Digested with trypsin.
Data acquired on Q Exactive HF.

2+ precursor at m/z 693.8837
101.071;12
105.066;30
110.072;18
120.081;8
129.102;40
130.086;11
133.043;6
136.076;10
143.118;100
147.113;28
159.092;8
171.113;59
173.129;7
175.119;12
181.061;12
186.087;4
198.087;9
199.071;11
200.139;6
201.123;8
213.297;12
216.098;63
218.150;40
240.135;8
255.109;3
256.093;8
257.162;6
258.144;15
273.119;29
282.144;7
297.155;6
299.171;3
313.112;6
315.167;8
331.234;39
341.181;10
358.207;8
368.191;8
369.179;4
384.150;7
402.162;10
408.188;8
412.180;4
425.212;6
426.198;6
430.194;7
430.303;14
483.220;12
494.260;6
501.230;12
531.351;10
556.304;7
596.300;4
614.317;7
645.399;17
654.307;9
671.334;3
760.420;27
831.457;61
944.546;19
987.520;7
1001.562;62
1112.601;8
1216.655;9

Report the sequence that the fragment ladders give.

The neutral mass calculated from the precursor m/z 693.8837 and charge 2+ is 1385.753 Da.

Start at 19.018 (water plus a proton) and follow the y series from the C-terminus:
y1 147.113: +128.095 = K
y2 218.150: +71.037 = A
y3 331.234: +113.084 = L/I
y4 430.303: +99.069 = V
y5 531.351: +101.048 = T
y6 645.399: +114.048 = N
y7 760.420: +115.021 = D
y8 831.457: +71.037 = A
y9 944.546: +113.089 = L/I
y10 1001.562: +57.016 = G
y12 1216.655: +215.093 = a mass that would fit N + T, or Q + S
The gap from the last y ion to the whole peptide (MH+) is 170.11, which corresponds to a mass that would fit A + V, or G + L/I

The b-ion series, read from the N-terminus, with a start of 1.007 (one proton):
b2 171.113: +170.106 = a mass that would fit A + V, or G + L/I
b3 258.144: +87.031 = S
b? 556.304: +298.160 = an open gap

b 258.144 plus y 1001.562 differs from the neutral mass plus two protons by 128.06 = Q

Together the steps give (170.106 Da)SQGLADNTVLAK, with each open stretch written as its mass. Read L as L or I.

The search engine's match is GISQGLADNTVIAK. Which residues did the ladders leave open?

GI weighs 170.106, for the gap of 170.106.
Calculated mass 1385.751 Da; observed 1385.753 Da.

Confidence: 0.99
Marked peaks: Imm-Q 101.07, y1-H2O 129.10, y1-NH3 130.09, a2 143.12, y1 147.11, b2 171.11, internal QG 186.09, internal SQ-H2O 198.09, y2-H2O 200.14, y2-NH3 201.12, internal SQ 216.10, y2 218.15, b3-H2O 240.14, internal SQG-H2O 255.11, b3 258.14, internal SQG 273.12, internal NTV-H2O 297.16, internal QGL 299.17, internal NTV 315.17, y3 331.23, b4-H2O 368.19, b4-NH3 369.18, internal ADNT 402.16, b5-H2O 425.21, b5-NH3 426.20, internal DNTV 430.19, y4 430.30, y5 531.35, b6 556.30, y6 645.40, y7 760.42, y8 831.46, y9 944.55, y10 1001.56, y11-NH3 1112.60, y12 1216.66